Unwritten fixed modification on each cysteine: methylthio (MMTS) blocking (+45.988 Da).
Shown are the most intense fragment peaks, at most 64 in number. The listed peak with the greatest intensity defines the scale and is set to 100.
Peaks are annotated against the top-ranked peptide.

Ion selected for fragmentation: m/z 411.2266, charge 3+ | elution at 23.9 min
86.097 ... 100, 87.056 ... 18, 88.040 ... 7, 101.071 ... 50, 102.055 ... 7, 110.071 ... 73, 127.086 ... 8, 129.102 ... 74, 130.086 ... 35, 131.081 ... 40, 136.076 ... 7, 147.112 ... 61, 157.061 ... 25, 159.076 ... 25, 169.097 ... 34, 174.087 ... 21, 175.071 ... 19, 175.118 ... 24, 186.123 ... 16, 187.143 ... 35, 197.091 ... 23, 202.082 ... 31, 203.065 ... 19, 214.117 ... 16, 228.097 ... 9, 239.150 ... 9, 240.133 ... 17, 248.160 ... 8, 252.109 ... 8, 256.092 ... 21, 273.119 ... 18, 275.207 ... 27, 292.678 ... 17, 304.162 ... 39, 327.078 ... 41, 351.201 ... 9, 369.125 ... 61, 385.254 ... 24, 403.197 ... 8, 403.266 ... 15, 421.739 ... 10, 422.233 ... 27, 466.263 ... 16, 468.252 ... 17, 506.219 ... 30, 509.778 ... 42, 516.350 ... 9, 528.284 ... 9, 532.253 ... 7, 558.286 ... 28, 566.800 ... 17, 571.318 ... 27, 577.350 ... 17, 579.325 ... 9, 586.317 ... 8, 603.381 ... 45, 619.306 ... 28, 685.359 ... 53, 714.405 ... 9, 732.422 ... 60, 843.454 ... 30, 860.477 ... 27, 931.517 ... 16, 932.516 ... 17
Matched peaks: 147.112 is y1 | 275.207 is y2 | 403.266 is y3 | 516.350 is y4 | 603.381 is y5 | 732.422 is y6 | 860.477 is y7 | 931.517 is y8 | 466.263 is y8^2 | 509.778 is y9^2 | 566.800 is y10^2 | 214.117 is b2 | 129.102 is y1-H2O | 130.086 is y1-NH3 | 385.254 is y3-H2O | 843.454 is y7-NH3 | 421.739 is y7-H2O^2 | 422.233 is y7-NH3^2 | 558.286 is y10-NH3^2 | 197.091 is b2-NH3 | 186.123 is a2 | 273.119 is NSA internal | 86.097 is L/I immonium | 87.056 is N immonium | 101.071 is Q immonium | 102.055 is E immonium | 932.516 is y8 iso1
Plausible peptides:
  VNSAQESIQKK, 99%
Chemical formula: C51H90N16O19; Precursor error: +0.9 ppm; Matched intensity: 50%; Backbone bonds with an ion: 10 of 10; From protein: Protein SLA2 (SLA2, P33338)

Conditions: Taxon: Saccharomyces cerevisiae. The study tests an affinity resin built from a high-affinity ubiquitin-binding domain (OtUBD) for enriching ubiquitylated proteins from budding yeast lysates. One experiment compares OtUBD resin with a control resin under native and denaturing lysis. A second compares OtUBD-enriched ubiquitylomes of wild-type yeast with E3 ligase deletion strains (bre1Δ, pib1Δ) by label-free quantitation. Sample details: material: whole cell lysate, affinity pulldown eluate; medium: YPD; time: mid-exponential phase. Protease for the digest: trypsin. Source instrument: Q Exactive.